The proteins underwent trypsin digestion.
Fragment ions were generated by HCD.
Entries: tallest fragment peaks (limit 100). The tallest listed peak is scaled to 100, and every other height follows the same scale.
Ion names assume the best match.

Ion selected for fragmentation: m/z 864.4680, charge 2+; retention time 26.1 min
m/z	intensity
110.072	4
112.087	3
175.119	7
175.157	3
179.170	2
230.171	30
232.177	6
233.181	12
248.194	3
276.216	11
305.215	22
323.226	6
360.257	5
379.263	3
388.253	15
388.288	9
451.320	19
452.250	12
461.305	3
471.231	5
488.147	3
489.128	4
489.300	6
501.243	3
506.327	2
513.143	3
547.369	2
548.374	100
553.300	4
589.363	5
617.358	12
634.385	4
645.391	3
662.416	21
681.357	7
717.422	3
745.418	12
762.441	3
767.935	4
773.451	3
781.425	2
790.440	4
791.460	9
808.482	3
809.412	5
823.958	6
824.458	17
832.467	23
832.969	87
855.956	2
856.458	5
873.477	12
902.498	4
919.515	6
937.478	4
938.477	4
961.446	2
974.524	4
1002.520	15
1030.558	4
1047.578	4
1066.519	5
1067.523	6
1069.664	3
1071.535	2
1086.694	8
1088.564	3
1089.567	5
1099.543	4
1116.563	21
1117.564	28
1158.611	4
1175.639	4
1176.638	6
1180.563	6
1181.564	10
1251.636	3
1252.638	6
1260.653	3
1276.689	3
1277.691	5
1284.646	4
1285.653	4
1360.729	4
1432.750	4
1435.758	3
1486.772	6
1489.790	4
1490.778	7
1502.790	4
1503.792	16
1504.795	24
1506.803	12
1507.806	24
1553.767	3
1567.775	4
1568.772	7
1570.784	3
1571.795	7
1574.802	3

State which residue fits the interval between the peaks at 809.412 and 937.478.
Gap 128.066: glutamine (Q), residue mass 128.059.

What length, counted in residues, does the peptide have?
The peptide has 9 residues.

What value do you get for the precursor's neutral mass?
The calculation (m/z − 1.00728) × 2 returns 1726.921 Da.

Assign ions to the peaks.
y1+ (451.32), y2+ (548.37), y3+ (662.42), y4+ (791.46), y5+ (919.52), y6+ (1047.58), y7+ (1175.64), y8+ (1276.69), b1+ (452.25), b2+ (553.30), b3+ (681.36), b4+ (809.41), b5+ (937.48), b6+ (1066.52), b7+ (1180.56), y3-NH3+ (645.39), y4-H2O+ (773.45), y5-NH3+ (902.50), y6-NH3+ (1030.56), y7-NH3+ (1158.61), b2-CH4SO+ (489.30), b3-CH4SO+ (617.36), b4-CH4SO+ (745.42), b5-CH4SO+ (873.48), b6-CH4SO+ (1002.52), b7-CH4SO+ (1116.56), a4+ (781.43), precursor-CH4SO++ (832.47), precursor-NH3++ (855.96), tag ion (305.22), b5+ isotope (938.48), b6+ isotope (1067.52), b7-CH4SO+ isotope (1117.56), y8+ isotope (1277.69)

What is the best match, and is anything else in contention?
[TMTpro]-M[Oxidation]TQQQENPK[TMTpro] (confident, 99%)